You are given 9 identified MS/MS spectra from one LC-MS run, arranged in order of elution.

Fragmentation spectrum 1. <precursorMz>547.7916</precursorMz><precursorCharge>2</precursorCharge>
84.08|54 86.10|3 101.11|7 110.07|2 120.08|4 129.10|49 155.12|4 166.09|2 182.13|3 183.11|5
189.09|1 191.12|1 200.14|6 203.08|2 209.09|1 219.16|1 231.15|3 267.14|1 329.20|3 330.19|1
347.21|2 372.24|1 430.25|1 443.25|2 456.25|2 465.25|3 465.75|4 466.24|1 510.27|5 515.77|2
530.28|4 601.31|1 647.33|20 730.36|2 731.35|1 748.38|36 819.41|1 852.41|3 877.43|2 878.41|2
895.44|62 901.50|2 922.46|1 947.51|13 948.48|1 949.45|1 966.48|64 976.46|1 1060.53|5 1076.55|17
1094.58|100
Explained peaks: 84.08 -> Imm-K-NH3 | 101.11 -> a1 | 110.07 -> Imm-H | 120.08 -> Imm-F | 166.09 -> y1 | 182.13 -> b2-H2O | 183.11 -> b2-NH3 | 189.09 -> internal ST | 200.14 -> b2 | 267.14 -> y2 | 329.20 -> b3-H2O | 330.19 -> b3-NH3 | 347.21 -> b3 | 430.25 -> b4-H2O | 456.25 -> b8-H2O(2+) | 465.25 -> b8(2+) | 510.27 -> y4 | 647.33 -> y5 | 730.36 -> y6-H2O | 731.35 -> y6-NH3 | 748.38 -> y6 | 877.43 -> y7-H2O | 878.41 -> y7-NH3 | 895.44 -> y7 | 948.48 -> y8-H2O | 949.45 -> y8-NH3 | 966.48 -> y8 | 1094.58 -> prec
Possible peptides:
1. KAFTHRSTF	99%
Theoretical neutral mass: 1093.5669 Da
Residues whose order the peaks leave open: R6-S7

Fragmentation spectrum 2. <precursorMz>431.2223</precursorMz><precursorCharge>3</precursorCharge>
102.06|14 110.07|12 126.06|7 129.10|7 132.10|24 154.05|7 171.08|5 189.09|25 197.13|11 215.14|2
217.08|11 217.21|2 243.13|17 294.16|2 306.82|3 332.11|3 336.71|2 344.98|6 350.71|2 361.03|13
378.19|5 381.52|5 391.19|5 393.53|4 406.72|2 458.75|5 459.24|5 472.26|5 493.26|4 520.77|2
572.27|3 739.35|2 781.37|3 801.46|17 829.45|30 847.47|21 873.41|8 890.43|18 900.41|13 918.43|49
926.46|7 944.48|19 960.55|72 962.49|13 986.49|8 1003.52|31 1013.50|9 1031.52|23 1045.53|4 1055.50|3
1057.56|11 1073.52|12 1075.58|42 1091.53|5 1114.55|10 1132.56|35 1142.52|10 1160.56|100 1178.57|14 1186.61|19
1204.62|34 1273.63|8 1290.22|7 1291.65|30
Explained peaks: 102.06 -> Imm-E | 110.07 -> Imm-H | 132.10 -> y1 | 189.09 -> a2 | 217.08 -> b2 | 243.13 -> y2-H2O | 332.11 -> b3 | 391.19 -> b6(2+) | 472.26 -> y7-NH3(2+) | 572.27 -> b9-NH3(2+) | 781.37 -> b6 | 890.43 -> a7 | 918.43 -> b7 | 960.55 -> y7 | 1003.52 -> a8 | 1013.50 -> b8-H2O | 1031.52 -> b8 | 1075.58 -> y8 | 1132.56 -> a9 | 1160.56 -> b9 | 1186.61 -> y9-H2O | 1204.62 -> y9 | 1291.65 -> prec
Possible peptides:
1. SEDHRRHIEI	99%
Theoretical neutral mass: 1290.6429 Da
Protein's organism: Homo sapiens
Residues whose order the peaks leave open: H4-R6

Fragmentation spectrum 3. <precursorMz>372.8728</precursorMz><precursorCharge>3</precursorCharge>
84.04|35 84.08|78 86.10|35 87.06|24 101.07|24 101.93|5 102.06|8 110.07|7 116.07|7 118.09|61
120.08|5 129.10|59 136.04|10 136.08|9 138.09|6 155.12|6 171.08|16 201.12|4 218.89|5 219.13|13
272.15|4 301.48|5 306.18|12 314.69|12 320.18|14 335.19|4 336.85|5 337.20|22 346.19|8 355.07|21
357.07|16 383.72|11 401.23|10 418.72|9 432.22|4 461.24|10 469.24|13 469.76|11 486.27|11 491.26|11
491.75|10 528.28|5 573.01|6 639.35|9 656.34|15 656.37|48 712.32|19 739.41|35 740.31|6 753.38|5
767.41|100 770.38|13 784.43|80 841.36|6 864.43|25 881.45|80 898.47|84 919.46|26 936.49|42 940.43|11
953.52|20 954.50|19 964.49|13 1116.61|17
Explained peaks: 84.04 -> Imm-E-H2O | 84.08 -> Imm-K-NH3 | 86.10 -> Imm-L/I | 87.06 -> Imm-N | 101.07 -> Imm-Q | 102.06 -> Imm-E | 118.09 -> y1 | 201.12 -> y2-H2O | 219.13 -> y2 | 272.15 -> b4(2+) | 320.18 -> b5-NH3(2+) | 383.72 -> b6-H2O(2+) | 461.24 -> y4 | 491.26 -> b8-H2O(2+) | 491.75 -> b8-NH3(2+) | 528.28 -> internal EREL | 639.35 -> b5-NH3 | 656.37 -> b5 | 767.41 -> b6-NH3 | 784.43 -> b6 | 881.45 -> b7-NH3 | 898.47 -> b7
Possible peptides:
1. KERELQNTV	99%
Theoretical neutral mass: 1115.5935 Da
Protein's organism: Homo sapiens
Residues whose order the peaks leave open: K1-E4

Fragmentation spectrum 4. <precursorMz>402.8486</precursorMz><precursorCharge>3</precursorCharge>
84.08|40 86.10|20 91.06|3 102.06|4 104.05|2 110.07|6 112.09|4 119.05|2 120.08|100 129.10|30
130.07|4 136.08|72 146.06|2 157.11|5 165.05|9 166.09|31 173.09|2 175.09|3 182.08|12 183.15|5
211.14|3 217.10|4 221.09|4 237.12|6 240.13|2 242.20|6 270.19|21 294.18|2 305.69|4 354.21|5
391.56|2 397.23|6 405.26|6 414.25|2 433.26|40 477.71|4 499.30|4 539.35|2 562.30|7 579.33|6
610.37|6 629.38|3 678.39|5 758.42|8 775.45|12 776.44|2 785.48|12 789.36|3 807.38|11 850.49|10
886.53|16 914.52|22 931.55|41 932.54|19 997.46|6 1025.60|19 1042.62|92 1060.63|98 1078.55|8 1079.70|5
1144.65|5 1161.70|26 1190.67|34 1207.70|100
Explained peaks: 84.08 -> Imm-K-NH3 | 102.06 -> Imm-E | 104.05 -> Imm-M | 112.09 -> Imm-R-NH3 | 120.08 -> Imm-F | 136.08 -> Imm-Y | 182.08 -> y1 | 477.71 -> b7(2+) | 789.36 -> b6-H2O | 807.38 -> b6
Possible peptides:
1. KMFDERM(+15.99)AY	85%
Theoretical neutral mass: 1205.5209 Da
Protein's organism: Homo sapiens
Residues whose order the peaks leave open: K1-R6
Likely also present: RLYPVREKF [z=3] - 166.09 -> y1 | 270.19 -> b2 | 294.18 -> y2 | 433.26 -> b3 | 579.33 -> y4 | 678.39 -> y5 | 785.48 -> b6 | 914.52 -> b7 | 1042.62 -> b8

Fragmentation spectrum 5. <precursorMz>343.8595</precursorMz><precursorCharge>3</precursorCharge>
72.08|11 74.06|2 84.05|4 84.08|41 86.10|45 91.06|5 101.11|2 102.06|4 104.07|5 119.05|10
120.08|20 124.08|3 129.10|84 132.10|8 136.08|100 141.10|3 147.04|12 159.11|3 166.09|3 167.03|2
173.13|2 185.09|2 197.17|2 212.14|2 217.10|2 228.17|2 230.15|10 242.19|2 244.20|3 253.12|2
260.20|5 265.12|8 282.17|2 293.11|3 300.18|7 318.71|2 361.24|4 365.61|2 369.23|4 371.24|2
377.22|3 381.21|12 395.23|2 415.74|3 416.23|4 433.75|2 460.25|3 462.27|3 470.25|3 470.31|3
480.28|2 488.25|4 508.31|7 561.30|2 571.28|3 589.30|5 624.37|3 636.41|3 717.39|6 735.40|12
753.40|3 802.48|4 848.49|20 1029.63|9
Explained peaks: 74.06 -> Imm-T | 84.05 -> Imm-E-H2O | 84.08 -> Imm-K-NH3 | 86.10 -> Imm-L/I | 101.11 -> Imm-K | 102.06 -> Imm-E | 120.08 -> Imm-F | 132.10 -> y1 | 136.08 -> Imm-Y | 212.14 -> internal TK-H2O | 230.15 -> internal TK | 242.19 -> y2-H2O | 253.12 -> b4-NH3(2+) | 260.20 -> y2 | 265.12 -> a2 | 293.11 -> b2 | 318.71 -> y5(2+) | 361.24 -> y3 | 369.23 -> y6(2+) | 377.22 -> internal TKF | 433.75 -> y7(2+) | 508.31 -> y4 | 636.41 -> y5 | 848.49 -> y7-H2O
Possible peptides:
1. YETKFTKI	99%
Theoretical neutral mass: 1028.5542 Da
Protein's organism: Homo sapiens
Residues whose order the peaks leave open: none

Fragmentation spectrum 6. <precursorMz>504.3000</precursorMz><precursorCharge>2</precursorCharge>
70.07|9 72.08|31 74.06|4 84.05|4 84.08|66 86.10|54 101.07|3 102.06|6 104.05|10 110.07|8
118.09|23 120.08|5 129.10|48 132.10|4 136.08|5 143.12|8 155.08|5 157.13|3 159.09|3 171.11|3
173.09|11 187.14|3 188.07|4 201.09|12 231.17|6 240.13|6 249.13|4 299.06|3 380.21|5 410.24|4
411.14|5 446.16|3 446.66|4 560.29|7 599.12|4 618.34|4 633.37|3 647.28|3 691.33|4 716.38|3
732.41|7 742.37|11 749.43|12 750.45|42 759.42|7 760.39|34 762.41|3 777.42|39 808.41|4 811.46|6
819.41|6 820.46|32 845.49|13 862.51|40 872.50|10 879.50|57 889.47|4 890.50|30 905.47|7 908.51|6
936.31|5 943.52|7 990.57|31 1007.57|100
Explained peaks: 72.08 -> Imm-V | 74.06 -> Imm-T | 84.05 -> Imm-E-H2O | 84.08 -> Imm-K-NH3 | 86.10 -> Imm-L/I | 102.06 -> Imm-E | 118.09 -> y1 | 136.08 -> Imm-Y | 231.17 -> y2 | 240.13 -> b2-H2O | 380.21 -> b6-H2O(2+) | 560.29 -> b4-NH3 | 749.43 -> a6 | 750.45 -> y6 | 759.42 -> b6-H2O | 760.39 -> b6-NH3 | 777.42 -> b6 | 862.51 -> a7 | 872.50 -> b7-H2O | 879.50 -> y7 | 890.50 -> b7
Possible peptides:
1. KEYRVTIV	98%
Theoretical neutral mass: 1006.5811 Da
Protein's organism: Homo sapiens
Residues whose order the peaks leave open: Y3-T6

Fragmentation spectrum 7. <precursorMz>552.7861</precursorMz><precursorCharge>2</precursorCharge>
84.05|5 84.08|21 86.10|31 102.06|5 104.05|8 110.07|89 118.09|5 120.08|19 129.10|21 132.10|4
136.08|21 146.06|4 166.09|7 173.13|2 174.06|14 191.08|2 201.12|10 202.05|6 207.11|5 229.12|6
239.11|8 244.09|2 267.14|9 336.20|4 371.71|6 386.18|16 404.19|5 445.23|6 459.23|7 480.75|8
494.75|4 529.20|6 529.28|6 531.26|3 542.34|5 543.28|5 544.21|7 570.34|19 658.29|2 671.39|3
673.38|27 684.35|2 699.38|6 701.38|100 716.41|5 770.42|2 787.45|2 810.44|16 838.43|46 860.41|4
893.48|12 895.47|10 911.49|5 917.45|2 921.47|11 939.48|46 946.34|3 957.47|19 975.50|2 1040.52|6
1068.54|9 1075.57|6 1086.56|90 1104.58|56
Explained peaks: 86.10 -> Imm-L/I | 104.05 -> Imm-M | 110.07 -> Imm-H | 120.08 -> Imm-F | 166.09 -> y1 | 239.11 -> internal HT | 267.14 -> y2 | 386.18 -> y3-H2O | 404.19 -> y3 | 542.34 -> a6 | 570.34 -> b6 | 673.38 -> a7 | 684.35 -> b7-NH3 | 701.38 -> b7 | 810.44 -> a8 | 838.43 -> b8 | 911.49 -> a9 | 921.47 -> b9-H2O | 939.48 -> b9
Possible peptides:
1. RTAAGLMHTF	90%
Theoretical neutral mass: 1103.5546 Da
Residues whose order the peaks leave open: R1-L6

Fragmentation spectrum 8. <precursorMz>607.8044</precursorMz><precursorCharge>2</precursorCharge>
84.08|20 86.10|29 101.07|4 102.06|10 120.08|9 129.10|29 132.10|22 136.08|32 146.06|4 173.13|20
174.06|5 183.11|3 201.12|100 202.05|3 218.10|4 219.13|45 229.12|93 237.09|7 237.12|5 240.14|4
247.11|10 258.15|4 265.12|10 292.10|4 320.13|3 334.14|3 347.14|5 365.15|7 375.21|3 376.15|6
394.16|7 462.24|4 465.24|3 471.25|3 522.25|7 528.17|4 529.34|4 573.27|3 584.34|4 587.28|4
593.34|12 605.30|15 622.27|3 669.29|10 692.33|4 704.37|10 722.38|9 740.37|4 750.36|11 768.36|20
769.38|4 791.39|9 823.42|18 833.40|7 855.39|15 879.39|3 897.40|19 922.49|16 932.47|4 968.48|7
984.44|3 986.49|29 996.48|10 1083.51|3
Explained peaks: 84.08 -> Imm-K-NH3 | 86.10 -> Imm-L/I | 102.06 -> Imm-E | 132.10 -> y1 | 136.08 -> Imm-Y | 201.12 -> a2 | 219.13 -> y2 | 229.12 -> b2 | 237.12 -> internal YT-CO | 240.14 -> internal EK-H2O | 247.11 -> internal YT-H2O | 258.15 -> internal EK | 265.12 -> internal YT | 334.14 -> internal M(+15.99)VS | 375.21 -> internal KM(+15.99)V | 465.24 -> y4 | 522.25 -> internal YTEK | 529.34 -> y5-CH4SO | 593.34 -> y5 | 622.27 -> b5 | 704.37 -> y6-H2O | 722.38 -> y6 | 750.36 -> b6 | 823.42 -> y7 | 833.40 -> b7-CH4SO | 879.39 -> b7-H2O | 897.40 -> b7 | 922.49 -> y8-CH4SO | 932.47 -> b8-CH4SO | 968.48 -> y8-H2O | 986.49 -> y8 | 996.48 -> b8 | 1083.51 -> b9
Possible peptides:
1. VEYTEKM(+15.99)VSI	99%
Theoretical neutral mass: 1213.5900 Da
Protein's organism: Homo sapiens
Residues whose order the peaks leave open: V1-E2

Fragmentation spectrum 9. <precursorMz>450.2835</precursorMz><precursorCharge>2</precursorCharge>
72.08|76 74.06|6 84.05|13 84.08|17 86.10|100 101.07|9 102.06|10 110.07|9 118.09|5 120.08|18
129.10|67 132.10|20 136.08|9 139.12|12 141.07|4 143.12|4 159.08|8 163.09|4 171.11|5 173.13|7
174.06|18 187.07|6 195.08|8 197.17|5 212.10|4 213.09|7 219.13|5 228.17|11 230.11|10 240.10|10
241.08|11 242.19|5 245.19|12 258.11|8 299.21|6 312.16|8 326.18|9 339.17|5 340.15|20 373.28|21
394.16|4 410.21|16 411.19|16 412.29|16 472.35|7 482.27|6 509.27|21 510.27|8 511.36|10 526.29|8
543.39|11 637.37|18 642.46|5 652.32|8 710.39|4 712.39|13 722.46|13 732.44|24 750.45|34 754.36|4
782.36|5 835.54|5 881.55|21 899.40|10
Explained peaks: 72.08 -> Imm-V | 84.05 -> Imm-E-H2O | 84.08 -> Imm-K-NH3 | 86.10 -> Imm-L/I | 101.07 -> a1 | 102.06 -> Imm-E | 132.10 -> y1 | 143.12 -> internal VA-CO | 171.11 -> internal VA | 228.17 -> internal VK | 230.11 -> a2 | 240.10 -> b2-H2O | 241.08 -> b2-NH3 | 242.19 -> internal KI | 245.19 -> y2 | 258.11 -> b2 | 299.21 -> internal AVK | 339.17 -> b3-H2O | 340.15 -> b3-NH3 | 373.28 -> y3 | 410.21 -> b4-H2O | 411.19 -> b4-NH3 | 412.29 -> internal AVKI | 472.35 -> y4 | 509.27 -> b5-H2O | 543.39 -> y5 | 637.37 -> b6-H2O | 642.46 -> y6 | 750.45 -> b7-H2O
Possible peptides:
1. QEVAVKII	99%
Theoretical neutral mass: 898.5488 Da
Protein's organism: Homo sapiens
Residues whose order the peaks leave open: Q1-E2

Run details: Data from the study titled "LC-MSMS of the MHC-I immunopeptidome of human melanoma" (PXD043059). Species: Homo sapiens. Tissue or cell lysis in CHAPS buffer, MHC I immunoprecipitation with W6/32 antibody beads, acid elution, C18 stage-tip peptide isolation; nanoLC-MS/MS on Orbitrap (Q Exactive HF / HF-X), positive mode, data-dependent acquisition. The sample: extract: MHC class I immunoprecipitated peptides. The workflow contained no protease digestion step.